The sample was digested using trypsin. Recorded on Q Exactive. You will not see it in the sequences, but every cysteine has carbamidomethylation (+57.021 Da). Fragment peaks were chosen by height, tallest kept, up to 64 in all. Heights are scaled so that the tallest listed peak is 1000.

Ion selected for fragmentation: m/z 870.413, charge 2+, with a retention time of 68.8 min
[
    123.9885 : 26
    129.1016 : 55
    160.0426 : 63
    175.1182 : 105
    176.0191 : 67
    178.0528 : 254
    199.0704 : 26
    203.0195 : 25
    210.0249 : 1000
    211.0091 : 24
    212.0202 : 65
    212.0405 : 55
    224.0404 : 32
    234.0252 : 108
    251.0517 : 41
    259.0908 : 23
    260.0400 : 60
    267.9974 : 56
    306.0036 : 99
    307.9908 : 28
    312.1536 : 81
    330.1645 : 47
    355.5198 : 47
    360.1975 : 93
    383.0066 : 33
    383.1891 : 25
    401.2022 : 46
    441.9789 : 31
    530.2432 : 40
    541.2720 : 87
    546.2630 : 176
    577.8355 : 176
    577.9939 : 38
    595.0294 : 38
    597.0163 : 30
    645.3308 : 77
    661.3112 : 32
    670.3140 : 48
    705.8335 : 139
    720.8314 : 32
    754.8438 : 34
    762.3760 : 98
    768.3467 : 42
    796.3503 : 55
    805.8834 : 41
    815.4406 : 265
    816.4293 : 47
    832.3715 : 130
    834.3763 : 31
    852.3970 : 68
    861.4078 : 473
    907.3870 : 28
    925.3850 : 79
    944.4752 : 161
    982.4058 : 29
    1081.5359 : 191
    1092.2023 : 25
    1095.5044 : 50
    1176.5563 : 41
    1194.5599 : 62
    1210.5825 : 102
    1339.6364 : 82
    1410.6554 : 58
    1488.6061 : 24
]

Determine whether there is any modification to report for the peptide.
Nope.

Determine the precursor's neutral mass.
Computed: 1738.811 Da. Method: (m/z − 1.00728) × 2.

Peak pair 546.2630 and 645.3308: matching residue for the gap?
For a gap of 99.0678, the match is valine (V), with residue mass 99.0684.

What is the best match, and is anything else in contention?
ESLAEEHEGLVGEGQR
Assignment confidence: 0.99
Next best: -

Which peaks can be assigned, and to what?
861.4078 is parent-H2O++; 815.4406 is y8; 1081.5359 is y10; 546.2630 is y5; 944.4752 is y9; 705.8335 is y13++; 175.1182 is y1; 1210.5825 is y11; 762.3760 is y14++; 360.1975 is y3; 541.2720 is y10++; 1339.6364 is y12; 312.1536 is b3-H2O; 925.3850 is b8; 645.3308 is y6; 1194.5599 is b11; 1410.6554 is y13; 796.3503 is b7; 1095.5044 is b10; 670.3140 is y12++; 330.1645 is b3; 401.2022 is b4; 768.3467 is a7; 805.8834 is y15++; 1176.5563 is b11-H2O; 530.2432 is b5; 661.3112 is y12-H2O++; 982.4058 is b9; 907.3870 is b8-H2O; 199.0704 is b2-H2O; 383.1891 is b4-H2O; 259.0908 is int. EE

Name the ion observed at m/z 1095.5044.
m/z 1095.5044 is b10: the first 10 residues (ESLAEEHEGL), charge 1+.